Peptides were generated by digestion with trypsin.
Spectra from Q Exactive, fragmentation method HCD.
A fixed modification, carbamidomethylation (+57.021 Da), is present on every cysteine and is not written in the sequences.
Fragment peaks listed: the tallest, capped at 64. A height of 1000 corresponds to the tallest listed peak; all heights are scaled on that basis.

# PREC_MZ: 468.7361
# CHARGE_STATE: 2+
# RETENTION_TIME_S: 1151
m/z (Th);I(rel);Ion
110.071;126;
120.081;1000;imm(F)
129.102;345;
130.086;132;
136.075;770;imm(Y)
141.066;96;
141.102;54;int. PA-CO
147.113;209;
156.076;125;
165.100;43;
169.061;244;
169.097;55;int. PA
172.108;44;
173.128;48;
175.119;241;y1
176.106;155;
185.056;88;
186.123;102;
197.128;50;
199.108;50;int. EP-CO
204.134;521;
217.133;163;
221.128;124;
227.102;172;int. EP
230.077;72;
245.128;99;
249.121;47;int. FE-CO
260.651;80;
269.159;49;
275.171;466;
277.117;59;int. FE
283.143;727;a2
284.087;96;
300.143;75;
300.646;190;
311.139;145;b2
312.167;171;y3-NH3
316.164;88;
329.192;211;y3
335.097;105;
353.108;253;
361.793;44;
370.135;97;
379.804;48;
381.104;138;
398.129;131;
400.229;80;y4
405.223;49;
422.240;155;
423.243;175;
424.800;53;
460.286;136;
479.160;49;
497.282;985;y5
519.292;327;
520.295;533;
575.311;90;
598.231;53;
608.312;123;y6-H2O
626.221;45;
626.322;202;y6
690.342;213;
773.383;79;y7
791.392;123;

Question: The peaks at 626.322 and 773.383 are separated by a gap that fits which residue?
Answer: Difference 147.061, in line with phenylalanine (F) (residue mass 147.068).

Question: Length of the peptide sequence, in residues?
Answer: The peptide is 8 residues long.

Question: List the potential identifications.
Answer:
  YFEPAPGR [0.90]

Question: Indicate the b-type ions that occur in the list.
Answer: b2.

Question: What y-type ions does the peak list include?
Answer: y1, y3, y4, y5, y6 and y7.

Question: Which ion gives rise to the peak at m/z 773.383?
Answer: The peak at m/z 773.383 is the ion y7, which here means the last 7 residues (FEPAPGR), charge 1+.

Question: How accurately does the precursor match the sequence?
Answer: The mass error is +8.0 ppm, as the calculated m/z is 468.7323.